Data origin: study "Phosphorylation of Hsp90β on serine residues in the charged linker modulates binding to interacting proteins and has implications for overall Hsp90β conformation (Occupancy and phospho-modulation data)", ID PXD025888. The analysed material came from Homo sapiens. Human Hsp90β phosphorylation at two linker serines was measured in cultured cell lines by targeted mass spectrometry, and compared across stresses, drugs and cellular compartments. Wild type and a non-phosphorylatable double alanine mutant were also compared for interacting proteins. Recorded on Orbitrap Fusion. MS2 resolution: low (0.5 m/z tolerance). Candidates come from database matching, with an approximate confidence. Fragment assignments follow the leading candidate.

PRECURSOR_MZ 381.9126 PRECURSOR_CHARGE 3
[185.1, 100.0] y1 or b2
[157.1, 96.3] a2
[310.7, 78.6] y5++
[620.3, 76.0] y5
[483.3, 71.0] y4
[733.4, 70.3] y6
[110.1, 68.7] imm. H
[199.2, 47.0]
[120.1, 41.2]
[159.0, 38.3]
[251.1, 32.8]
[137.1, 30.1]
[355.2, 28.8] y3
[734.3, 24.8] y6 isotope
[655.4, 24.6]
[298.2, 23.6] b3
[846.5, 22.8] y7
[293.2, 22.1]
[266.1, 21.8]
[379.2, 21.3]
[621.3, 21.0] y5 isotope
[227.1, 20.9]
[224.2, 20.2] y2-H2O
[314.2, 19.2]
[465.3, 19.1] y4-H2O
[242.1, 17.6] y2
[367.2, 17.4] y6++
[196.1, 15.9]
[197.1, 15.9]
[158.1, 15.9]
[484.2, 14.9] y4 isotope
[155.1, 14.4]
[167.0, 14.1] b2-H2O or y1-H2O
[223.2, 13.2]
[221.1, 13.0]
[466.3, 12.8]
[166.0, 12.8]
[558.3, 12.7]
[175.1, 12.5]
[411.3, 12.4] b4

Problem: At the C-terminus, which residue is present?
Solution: It is arginine (R).

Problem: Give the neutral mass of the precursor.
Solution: Result 1142.716 Da; calc: (m/z − 1.00728) × 3.

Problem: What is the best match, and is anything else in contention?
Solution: LALILHQLGR[Label:13C(6)15N(4)]
Probability: 0.99

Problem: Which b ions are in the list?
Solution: b3 and b4.